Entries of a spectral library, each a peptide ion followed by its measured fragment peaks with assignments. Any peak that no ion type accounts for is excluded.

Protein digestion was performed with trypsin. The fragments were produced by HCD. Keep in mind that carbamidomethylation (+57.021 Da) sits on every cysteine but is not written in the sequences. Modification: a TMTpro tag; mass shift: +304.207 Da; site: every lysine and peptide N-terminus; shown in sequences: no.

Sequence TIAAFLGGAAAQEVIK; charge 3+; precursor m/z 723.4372
101.07 8 Q immonium
115.09 3 internal AA-CO
120.08 58 F immonium
143.08 7 internal AA
171.11 4 internal LG
186.09 5 internal GGA
200.10 16 internal AQ
228.13 11 internal LGG
240.10 4 internal QE-H2O
257.12 6 internal GGAA
258.11 15 internal QE
271.14 6 internal AAQ
305.21 11 cleaved tag
318.18 4 internal FLG
329.15 10 internal AQE
357.18 6 internal QEV
400.18 4 internal AAQE
406.26 10 b1
451.32 92 y1
519.35 10 b2
564.40 87 y2
590.38 27 b3
661.42 86 b4
663.47 39 y3
774.50 7 y4-H2O
780.50 7 a5
792.52 23 y4
808.49 100 b5
902.56 4 y5-H2O
920.57 12 y5
921.57 25 b6
978.60 9 b7
991.61 10 y6
1035.62 12 b8
1106.65 15 b9
1177.69 11 b10
1248.73 6 b11
P(correct): 99%